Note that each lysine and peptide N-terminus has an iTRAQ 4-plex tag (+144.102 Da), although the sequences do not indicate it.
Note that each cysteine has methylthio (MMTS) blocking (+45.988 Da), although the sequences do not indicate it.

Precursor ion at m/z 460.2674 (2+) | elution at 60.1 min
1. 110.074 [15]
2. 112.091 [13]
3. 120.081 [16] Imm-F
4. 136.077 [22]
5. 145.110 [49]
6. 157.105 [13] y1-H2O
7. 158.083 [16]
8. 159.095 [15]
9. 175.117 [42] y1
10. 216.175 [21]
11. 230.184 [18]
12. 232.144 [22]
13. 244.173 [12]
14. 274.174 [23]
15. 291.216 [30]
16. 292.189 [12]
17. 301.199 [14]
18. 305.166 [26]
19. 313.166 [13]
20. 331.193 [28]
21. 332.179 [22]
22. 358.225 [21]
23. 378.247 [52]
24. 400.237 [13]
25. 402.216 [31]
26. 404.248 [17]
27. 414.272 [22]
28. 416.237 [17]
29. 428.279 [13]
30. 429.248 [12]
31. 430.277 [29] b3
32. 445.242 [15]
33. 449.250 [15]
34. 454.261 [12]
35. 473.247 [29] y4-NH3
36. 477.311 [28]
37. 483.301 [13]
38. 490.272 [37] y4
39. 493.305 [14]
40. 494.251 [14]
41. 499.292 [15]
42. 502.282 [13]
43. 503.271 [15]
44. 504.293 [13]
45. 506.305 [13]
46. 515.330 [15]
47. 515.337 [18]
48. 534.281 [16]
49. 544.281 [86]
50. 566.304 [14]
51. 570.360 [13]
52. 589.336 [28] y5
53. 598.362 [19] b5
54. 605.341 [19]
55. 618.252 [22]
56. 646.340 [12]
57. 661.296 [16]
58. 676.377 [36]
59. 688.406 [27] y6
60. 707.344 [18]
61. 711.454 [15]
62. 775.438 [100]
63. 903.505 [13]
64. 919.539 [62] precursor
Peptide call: SVVPAFR
Match probability: 0.99
Modifications: only the fixed ones | Calculated monoisotopic mass: 918.5409 Da | Error: -22.4 ppm | Explained intensity: 21% | Protein's organism: Acidithiobacillus ferrooxidans | Stretches of unproven order: P4-A5

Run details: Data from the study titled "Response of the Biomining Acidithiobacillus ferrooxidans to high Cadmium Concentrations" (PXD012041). Taxon: Acidithiobacillus ferrooxidans ATCC 53993. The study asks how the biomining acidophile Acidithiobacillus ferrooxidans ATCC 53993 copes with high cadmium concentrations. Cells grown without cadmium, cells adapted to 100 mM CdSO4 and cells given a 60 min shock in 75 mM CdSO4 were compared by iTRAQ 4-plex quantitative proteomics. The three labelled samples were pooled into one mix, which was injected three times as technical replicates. Sample details: strain: ATCC 53993; material: cells; itraq mix: control (114), adapted to 100 mM CdSO4 (115), 60 min shock in 75 mM CdSO4 (116). The proteins had been digested by trypsin. Data acquired on TripleTOF 5600.